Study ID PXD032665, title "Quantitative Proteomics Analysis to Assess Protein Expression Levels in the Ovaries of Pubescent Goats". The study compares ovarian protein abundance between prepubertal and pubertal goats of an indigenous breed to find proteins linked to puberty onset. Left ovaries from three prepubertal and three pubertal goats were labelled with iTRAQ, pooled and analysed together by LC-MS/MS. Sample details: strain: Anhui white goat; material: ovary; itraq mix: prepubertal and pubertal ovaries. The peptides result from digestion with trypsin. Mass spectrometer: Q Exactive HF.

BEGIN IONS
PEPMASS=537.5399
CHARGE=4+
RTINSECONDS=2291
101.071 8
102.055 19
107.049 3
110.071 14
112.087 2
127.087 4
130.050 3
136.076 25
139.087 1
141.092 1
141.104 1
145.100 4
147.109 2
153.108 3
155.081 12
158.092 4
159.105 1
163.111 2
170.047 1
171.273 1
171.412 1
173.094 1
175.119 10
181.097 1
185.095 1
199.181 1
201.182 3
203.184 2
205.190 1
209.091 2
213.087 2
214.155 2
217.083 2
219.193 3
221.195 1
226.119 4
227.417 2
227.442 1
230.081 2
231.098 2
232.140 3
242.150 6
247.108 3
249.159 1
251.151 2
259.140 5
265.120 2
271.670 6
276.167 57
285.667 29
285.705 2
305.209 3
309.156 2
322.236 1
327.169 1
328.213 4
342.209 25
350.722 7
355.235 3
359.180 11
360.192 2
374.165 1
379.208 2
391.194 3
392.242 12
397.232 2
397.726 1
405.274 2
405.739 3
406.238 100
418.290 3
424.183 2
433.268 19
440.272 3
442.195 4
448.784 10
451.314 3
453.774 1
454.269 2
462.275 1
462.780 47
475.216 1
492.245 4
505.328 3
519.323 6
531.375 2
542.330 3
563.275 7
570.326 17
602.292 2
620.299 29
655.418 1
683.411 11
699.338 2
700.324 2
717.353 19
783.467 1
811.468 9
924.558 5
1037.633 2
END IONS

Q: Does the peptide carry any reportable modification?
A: Affirmative: an iTRAQ 8-plex tag on the N-terminus.

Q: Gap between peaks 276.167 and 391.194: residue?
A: The peaks are 115.027 apart, matching aspartate (D) with residue mass 115.027.

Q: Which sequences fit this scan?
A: (+304.21)-QHLQLLYTEPGATDTR (very strong)

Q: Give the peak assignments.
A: {"b4++": 406.238, "y2": 276.167, "b5++": 462.780, "y6": 620.299, "b2++": 285.667, "b3++": 342.209, "imm. Y": 136.076, "y7": 717.353, "b1": 433.268, "imm. E": 102.055, "b2": 570.326, "imm. H": 110.071, "PG internal": 155.081, "b3": 683.411, "y7++": 359.180, "y1": 175.119, "b4": 811.468, "imm. Q": 101.071, "y5": 563.275, "LQ internal": 242.150, "b6++": 519.323, "y2-NH3": 259.140, "b5": 924.558, "PG-CO internal": 127.087, "y1-NH3": 158.092, "PGA internal": 226.119, "PGATD internal": 442.195, "y4": 492.245, "a2": 542.330, "y3": 391.194, "whole tag": 305.209, "LQL internal": 355.235, "b6": 1037.633, "TD internal": 217.083, "HLQ internal": 379.208, "LQ-CO internal": 214.155, "imm. R-NH3": 112.087, "a1": 405.274, "y6-H2O": 602.292, "y7-NH3": 700.324, "b4-H2O++": 397.232, "b5-NH3++": 454.269, "y7-H2O": 699.338, "TE-H2O internal": 213.087, "HL internal": 251.151, "TE internal": 231.098, "b5-H2O++": 453.774, "b4-NH3++": 397.726, "y3-NH3": 374.165, "y4-NH3": 475.216, "a3": 655.418}

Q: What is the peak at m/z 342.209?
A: The m/z 342.209 peak is b3++, meaning the first 3 residues (QHL), charge 2+.

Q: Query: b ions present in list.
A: b1, b2, b3, b4, b5 and b6.

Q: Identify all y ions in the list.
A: y1, y2, y3, y4, y5, y6 and y7.

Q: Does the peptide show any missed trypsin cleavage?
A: None present.